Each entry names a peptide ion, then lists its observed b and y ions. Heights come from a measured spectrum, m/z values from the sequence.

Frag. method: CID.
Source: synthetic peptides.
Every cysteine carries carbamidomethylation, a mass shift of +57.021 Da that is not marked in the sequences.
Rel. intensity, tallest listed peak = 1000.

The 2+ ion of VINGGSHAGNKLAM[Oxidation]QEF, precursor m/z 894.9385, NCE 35
mz[327.2027]=54 = b3
mz[423.1874]=36 = y3
mz[570.2228]=89 = y4
mz[631.3033]=36 = y11^2
mz[641.2599]=89 = y5
mz[665.3365]=143 = b7
mz[674.8193]=36 = y12^2
mz[683.8484]=36 = b14^2
mz[703.3301]=71 = y13^2
mz[731.8408]=286 = y14^2
mz[736.3737]=214 = b8
mz[747.8777]=286 = b15^2
mz[754.3440]=107 = y6
mz[788.8622]=536 = y15^2
mz[793.3951]=71 = b9
mz[812.3990]=1000 = b16^2
mz[845.4043]=71 = y16^2
mz[882.4390]=54 = y7
mz[907.4380]=89 = b10
mz[996.4819]=36 = y8
mz[1035.5330]=143 = b11
mz[1053.5034]=196 = y9
mz[1124.5405]=179 = y10
mz[1148.6171]=89 = b12
mz[1219.6542]=250 = b13
mz[1261.5994]=71 = y11
mz[1348.6315]=54 = y12
mz[1366.6896]=125 = b14
mz[1405.6528]=36 = y13
mz[1462.6743]=143 = y14
mz[1576.7173]=36 = y15

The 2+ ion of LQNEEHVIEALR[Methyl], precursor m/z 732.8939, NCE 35
mz[242.1499]=90 = b2
mz[302.2187]=60 = y2
mz[356.1928]=60 = b3
mz[373.2558]=310 = y3
mz[376.1721]=20 = b6^2
mz[426.2585]=60 = y7^2
mz[482.2484]=40 = b8^2
mz[485.2354]=60 = b4
mz[490.7798]=40 = y8^2
mz[502.2984]=310 = y4
mz[546.7697]=70 = b9^2
mz[555.3011]=30 = y9^2
mz[582.2882]=60 = b10^2
mz[612.3226]=930 = y10^2
mz[614.2780]=80 = b5
mz[615.3824]=710 = y5
mz[638.8303]=20 = b11^2
mz[676.3519]=340 = y11^2
mz[714.4509]=1000 = y6
mz[751.3369]=180 = b6
mz[850.4053]=380 = b7
mz[851.5098]=950 = y7
mz[963.4894]=240 = b8
mz[980.5524]=420 = y8
mz[1092.5320]=250 = b9
mz[1109.5950]=180 = y9
mz[1163.5691]=90 = b10
mz[1223.6378]=460 = y10
mz[1276.6532]=160 = b11

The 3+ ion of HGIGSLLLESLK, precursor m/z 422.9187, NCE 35
mz[147.1128]=10 = y1
mz[226.6162]=30 = b5^2
mz[260.1969]=30 = y2
mz[283.1583]=70 = b6^2
mz[295.1814]=280 = y5^2
mz[339.7003]=720 = b7^2
mz[347.2289]=80 = y3
mz[351.7234]=530 = y6^2
mz[396.2423]=490 = b8^2
mz[408.2655]=50 = y7^2
mz[452.2252]=130 = b5
mz[460.7636]=90 = b9^2
mz[476.2715]=430 = y4
mz[504.2797]=40 = b10^2
mz[560.8217]=20 = b11^2
mz[565.3093]=790 = b6
mz[589.3555]=1000 = y5
mz[678.3933]=280 = b7
mz[702.4396]=230 = y6

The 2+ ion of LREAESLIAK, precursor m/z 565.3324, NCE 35
mz[218.1499]=330 = y2
mz[270.1924]=50 = b2
mz[331.2340]=110 = y3
mz[343.6770]=10 = b6^2
mz[399.2350]=40 = b3
mz[400.2191]=80 = b7^2
mz[444.3181]=30 = y4
mz[456.7611]=40 = b8^2
mz[470.2722]=40 = b4
mz[492.2797]=20 = b9^2
mz[508.7904]=30 = y9^2
mz[531.3501]=220 = y5
mz[599.3148]=260 = b5
mz[660.3926]=20 = y6
mz[686.3468]=130 = b6
mz[731.4298]=50 = y7
mz[799.4308]=710 = b7
mz[860.4724]=140 = y8
mz[912.5149]=1000 = b8
mz[983.5520]=630 = b9

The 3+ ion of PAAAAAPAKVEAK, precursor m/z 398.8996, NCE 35
mz[169.0972]=304 = b2
mz[240.1343]=174 = b3
mz[311.1714]=130 = b4
mz[347.1925]=87 = y3
mz[371.7265]=739 = y7^2
mz[375.2189]=43 = b9^2
mz[382.2085]=217 = b5
mz[407.2451]=87 = y8^2
mz[424.7531]=87 = b10^2
mz[442.7636]=130 = y9^2
mz[446.2609]=130 = y4
mz[453.2456]=261 = b6
mz[478.2822]=261 = y10^2
mz[513.8007]=1000 = y11^2
mz[524.7929]=130 = b12^2
mz[549.3193]=435 = y12^2
mz[550.2984]=435 = b7
mz[574.3559]=87 = y5
mz[621.3355]=43 = b8
mz[645.3930]=43 = y6
mz[742.4457]=304 = y7